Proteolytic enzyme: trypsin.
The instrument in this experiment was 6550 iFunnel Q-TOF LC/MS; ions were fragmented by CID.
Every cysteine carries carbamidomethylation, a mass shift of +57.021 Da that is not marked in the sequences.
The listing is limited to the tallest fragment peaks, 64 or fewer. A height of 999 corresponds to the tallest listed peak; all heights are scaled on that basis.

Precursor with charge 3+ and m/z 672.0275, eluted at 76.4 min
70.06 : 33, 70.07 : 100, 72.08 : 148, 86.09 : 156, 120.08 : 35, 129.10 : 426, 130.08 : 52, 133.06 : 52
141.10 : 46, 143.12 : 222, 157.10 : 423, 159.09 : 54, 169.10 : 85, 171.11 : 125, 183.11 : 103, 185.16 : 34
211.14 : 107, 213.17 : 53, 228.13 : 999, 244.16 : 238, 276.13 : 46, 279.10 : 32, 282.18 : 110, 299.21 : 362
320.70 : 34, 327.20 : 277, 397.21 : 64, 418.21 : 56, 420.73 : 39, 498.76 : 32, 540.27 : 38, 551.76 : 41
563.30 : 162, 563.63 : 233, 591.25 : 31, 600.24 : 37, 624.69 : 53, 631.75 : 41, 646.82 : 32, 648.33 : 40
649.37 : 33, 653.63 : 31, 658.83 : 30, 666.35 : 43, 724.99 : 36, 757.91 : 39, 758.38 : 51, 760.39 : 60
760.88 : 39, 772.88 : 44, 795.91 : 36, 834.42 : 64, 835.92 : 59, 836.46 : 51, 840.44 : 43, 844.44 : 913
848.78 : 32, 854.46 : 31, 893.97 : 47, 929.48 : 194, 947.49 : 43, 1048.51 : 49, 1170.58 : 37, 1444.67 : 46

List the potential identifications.
GVAVPALDKDTLWEFQPK [99%]

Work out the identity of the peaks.
  244.16 y2
  648.33 y5
  834.42 y6
  947.49 y7
  760.39 y12^2+
  795.91 y13^2+
  844.44 y14^2+
  893.97 y15^2+
  929.48 y16^2+
  157.10 b2
  228.13 b3
  327.20 b4
  835.92 y14-NH3^2+
  129.10 a2
  299.21 a4
  666.35 prec-NH3^3+
  141.10 internal PA-CO
  143.12 internal VA-CO
  169.10 internal PA
  171.11 internal VA
  276.13 internal FQ
  282.18 internal PAL
  397.21 internal PALD
  591.25 internal WEFQ
  70.07 immonium P
  72.08 immonium V
  86.09 immonium L/I
  120.08 immonium F

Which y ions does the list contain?
y2, y5, y6, y7, y12, y13, y14, y15 and y16.

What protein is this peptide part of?
V-type proton ATPase catalytic subunit A (L484_003800, W9S238, Morus notabilis), residues 124 to 141.

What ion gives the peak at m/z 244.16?
It is y2 at m/z 244.16: the last 2 residues (PK), charge 1+.